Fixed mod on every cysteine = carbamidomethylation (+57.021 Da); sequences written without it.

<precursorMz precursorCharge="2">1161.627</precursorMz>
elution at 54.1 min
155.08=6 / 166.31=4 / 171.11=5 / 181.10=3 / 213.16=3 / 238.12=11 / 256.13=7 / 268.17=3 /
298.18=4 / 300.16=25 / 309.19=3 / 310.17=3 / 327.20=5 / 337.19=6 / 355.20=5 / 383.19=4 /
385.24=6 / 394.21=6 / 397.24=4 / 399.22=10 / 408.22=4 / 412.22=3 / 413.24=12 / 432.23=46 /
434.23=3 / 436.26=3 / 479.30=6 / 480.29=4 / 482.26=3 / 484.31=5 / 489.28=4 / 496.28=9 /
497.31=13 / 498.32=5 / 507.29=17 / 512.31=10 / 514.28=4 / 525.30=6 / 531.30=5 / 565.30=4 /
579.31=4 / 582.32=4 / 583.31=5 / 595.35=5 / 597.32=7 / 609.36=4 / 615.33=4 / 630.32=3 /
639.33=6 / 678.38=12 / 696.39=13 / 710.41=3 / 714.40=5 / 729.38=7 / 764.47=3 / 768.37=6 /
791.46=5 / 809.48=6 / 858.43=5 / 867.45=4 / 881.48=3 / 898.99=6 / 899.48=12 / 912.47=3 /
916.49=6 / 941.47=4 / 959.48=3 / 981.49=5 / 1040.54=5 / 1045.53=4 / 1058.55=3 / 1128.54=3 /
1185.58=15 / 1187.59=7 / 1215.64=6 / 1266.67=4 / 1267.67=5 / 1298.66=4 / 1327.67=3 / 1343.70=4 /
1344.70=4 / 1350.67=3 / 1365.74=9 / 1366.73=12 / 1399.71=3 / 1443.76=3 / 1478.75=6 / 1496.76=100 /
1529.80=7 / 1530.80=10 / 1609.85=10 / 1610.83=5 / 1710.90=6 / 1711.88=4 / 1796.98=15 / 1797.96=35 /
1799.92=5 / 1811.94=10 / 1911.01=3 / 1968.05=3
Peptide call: GPTVGLPGISVQ[+0.9840]GLEGSLQVPGMK
Certainty: low, 55%
Lower-ranked matches: GPTVGLPGISVQGLEGSLQVPGMK isolated at M+1 - low, 40%
A deamidated peptide is hard to tell from a heavier isotope of the unmodified one.
Measured neutral mass: 2321.239 Da
Assignments, assuming the first: 155.08 is b2, 238.12 is b3-H2O, 256.13 is b3, 268.17 is int(GLP), 298.18 is int(PTV), 300.16 is int(Q[+0.9840]GL), 327.20 is a4, 337.19 is b4-H2O, 355.20 is b4, 394.21 is b5-H2O, 399.22 is int(VQ[+0.9840]GL), 412.22 is b5, 432.23 is y4, 497.31 is a6, 507.29 is b6-H2O, 525.30 is b6, 531.30 is y5, 583.31 is int(PGISVQ[+0.9840]), 899.48 is y18 2+, 916.49 is y9, 1045.53 is y10, 1215.64 is y12, 1327.67 is y13-NH3, 1344.70 is y13, 1443.76 is y14, 1530.80 is y15, 1797.96 is y18, 1911.01 is y19, 1968.05 is y20

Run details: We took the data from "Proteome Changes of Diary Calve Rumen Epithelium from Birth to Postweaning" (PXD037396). In terms of species, the sample is from Bos taurus. The study follows how the rumen epithelium of dairy calves changes in protein make-up from birth to after weaning. Male Holstein calves were sampled at day 0, 30, 60 and 90 of age, five per age. Their rumen epithelium was profiled by label-free shotgun proteomics. Proteins were proteolysed with trypsin. The fragmentation method was HCD, and the measurements were made on Q Exactive HF.